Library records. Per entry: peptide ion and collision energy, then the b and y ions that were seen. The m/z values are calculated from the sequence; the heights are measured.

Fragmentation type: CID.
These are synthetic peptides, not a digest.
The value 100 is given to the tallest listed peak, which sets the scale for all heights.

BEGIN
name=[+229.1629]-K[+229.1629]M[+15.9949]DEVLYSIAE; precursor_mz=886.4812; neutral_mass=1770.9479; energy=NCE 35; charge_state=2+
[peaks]
539.304  11 <b5++>
582.277  6 <y5>
587.428  3 <b1>
595.846  37 <b6++>
677.378  63 <b7++>
695.361  1 <y6>
720.894  100 <b8++>
734.464  1 <b2>
777.436  47 <b9++>
812.955  90 <b10++>
849.490  16 <b3>
923.472  1 <y8>
978.533  3 <b4>
1077.601  7 <b5>
1190.686  10 <b6>
1353.749  7 <b7>
1440.781  3 <b8>
END

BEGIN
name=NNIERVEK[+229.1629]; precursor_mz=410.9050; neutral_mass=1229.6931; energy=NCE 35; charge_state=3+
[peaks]
229.093  18 <b2>
253.163  1 <y2++>
302.697  2 <y3++>
314.164  4 <b5++>
342.177  14 <b3>
363.698  3 <b6++>
376.276  13 <y1>
380.748  11 <y4++>
428.220  5 <b7++>
445.269  57 <y5++>
471.220  2 <b4>
501.811  100 <y6++>
505.318  9 <y2>
558.832  8 <y7++>
604.387  1 <y3>
END

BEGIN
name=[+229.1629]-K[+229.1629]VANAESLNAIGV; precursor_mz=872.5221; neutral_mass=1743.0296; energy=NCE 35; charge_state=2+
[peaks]
473.272  2 <y5>
536.332  3 <b6++>
579.848  4 <b7++>
586.356  1 <y6>
587.428  3 <b1>
636.390  7 <b8++>
686.497  2 <b2>
693.411  32 <b9++>
728.930  100 <b10++>
757.534  2 <b3>
785.472  58 <b11++>
802.430  1 <y8>
813.983  25 <b12++>
942.614  1 <b5>
1071.656  3 <b6>
1271.772  2 <b8>
END

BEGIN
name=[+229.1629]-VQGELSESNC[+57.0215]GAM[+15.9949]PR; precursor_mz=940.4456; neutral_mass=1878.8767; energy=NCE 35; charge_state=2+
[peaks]
643.361  2 <b4>
756.445  2 <b5>
908.371  100 <y8>
972.520  2 <b7>
1173.595  1 <b9>
1551.653  1 <y14>
END

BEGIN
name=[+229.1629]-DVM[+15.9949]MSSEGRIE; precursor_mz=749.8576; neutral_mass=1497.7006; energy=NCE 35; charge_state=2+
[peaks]
261.145  3 <y2>
345.197  59 <b1>
345.674  9 <y6++>
417.246  4 <y3>
444.266  22 <b2>
474.267  81 <y4>
528.228  3 <y9++>
577.763  1 <y10++>
591.301  7 <b3>
603.310  8 <y5>
619.789  72 <b9++>
676.331  100 <b10++>
690.342  14 <y6>
722.341  34 <b4>
777.374  17 <y7>
809.373  15 <b5>
896.406  8 <b6>
908.414  8 <y8>
1025.448  47 <b7>
1055.450  12 <y9>
1082.470  3 <b8>
1154.518  31 <y10>
1238.571  1 <b9>
END

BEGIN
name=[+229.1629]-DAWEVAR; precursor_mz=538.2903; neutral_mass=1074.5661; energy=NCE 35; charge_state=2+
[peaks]
175.119  13 <y1>
246.156  2 <y2>
345.197  56 <b1>
416.234  10 <b2>
474.267  4 <y4>
602.314  15 <b3>
660.346  9 <y5>
731.356  100 <b4>
830.425  35 <b5>
901.462  27 <b6>
END

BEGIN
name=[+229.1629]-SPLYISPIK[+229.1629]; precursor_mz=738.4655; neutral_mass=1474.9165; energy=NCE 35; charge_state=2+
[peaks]
317.202  40 <b1>
376.276  30 <y1>
414.255  2 <b2>
489.360  3 <y2>
527.339  17 <b3>
580.368  7 <y8++>
586.413  72 <y3>
673.445  100 <y4>
690.402  50 <b4>
786.529  39 <y5>
803.486  52 <b5>
890.518  32 <b6>
949.592  21 <y6>
987.571  2 <b7>
1062.676  4 <y7>
1100.655  15 <b8>
1159.729  75 <y8>
END

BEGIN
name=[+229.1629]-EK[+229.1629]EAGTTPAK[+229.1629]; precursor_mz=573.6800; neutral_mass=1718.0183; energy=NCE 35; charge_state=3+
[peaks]
188.642  2 <y1++>
272.686  7 <y3++>
323.210  2 <y4++>
358.739  5 <b2++>
359.213  8 <b1>
373.734  1 <y5++>
376.276  39 <y1>
402.245  4 <y6++>
423.260  27 <b3++>
437.763  1 <y7++>
447.313  11 <y2>
458.779  33 <b4++>
487.290  12 <b5++>
502.285  2 <y8++>
537.813  42 <b6++>
544.366  100 <y3>
588.337  48 <b7++>
645.413  21 <y4>
672.382  17 <b9++>
680.914  14 <y9++>
716.471  1 <b2>
746.461  9 <y5>
803.482  17 <y6>
845.513  3 <b3>
874.520  7 <y7>
916.550  2 <b4>
973.572  6 <b5>
1074.620  1 <b6>
1175.667  5 <b7>
1343.757  1 <b9>
END